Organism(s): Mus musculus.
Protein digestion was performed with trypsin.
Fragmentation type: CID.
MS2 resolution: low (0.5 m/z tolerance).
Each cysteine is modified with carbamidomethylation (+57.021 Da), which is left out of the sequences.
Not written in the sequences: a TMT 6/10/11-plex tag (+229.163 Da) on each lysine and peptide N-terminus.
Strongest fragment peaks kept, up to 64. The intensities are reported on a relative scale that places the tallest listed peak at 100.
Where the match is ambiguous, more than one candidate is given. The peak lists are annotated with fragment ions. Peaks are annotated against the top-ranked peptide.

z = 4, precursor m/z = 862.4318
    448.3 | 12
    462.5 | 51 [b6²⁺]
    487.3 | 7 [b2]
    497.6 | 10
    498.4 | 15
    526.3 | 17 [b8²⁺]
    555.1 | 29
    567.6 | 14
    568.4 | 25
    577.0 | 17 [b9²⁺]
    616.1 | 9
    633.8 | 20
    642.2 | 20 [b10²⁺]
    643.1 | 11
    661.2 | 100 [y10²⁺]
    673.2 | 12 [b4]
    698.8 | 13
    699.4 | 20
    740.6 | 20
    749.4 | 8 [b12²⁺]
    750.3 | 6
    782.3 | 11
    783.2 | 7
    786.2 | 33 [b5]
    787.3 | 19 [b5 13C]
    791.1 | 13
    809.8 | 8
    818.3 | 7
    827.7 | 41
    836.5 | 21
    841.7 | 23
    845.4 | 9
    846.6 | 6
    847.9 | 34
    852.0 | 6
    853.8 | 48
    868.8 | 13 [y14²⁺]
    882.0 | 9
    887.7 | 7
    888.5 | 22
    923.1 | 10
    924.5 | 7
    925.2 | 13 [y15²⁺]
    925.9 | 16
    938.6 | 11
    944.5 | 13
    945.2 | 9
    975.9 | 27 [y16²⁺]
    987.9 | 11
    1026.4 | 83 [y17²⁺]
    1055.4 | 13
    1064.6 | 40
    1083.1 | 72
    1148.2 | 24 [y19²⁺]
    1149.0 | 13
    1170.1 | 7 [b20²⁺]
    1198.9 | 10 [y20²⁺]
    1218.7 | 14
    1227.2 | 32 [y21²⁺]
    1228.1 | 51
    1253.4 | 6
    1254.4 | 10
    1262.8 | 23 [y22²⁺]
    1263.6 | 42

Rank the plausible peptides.
QEEGLHAGTMLTTLTAQDPDRYMQQNIR
Reliability: 99%
Competing matches: none

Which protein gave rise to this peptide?
Cadherin-2 (Cdh2, P15116), residues 506 to 533.

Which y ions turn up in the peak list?
y10, y14, y15, y16, y17, y19, y20, y21 and y22.

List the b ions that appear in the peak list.
b2, b4, b5, b6, b8, b9, b10, b12 and b20.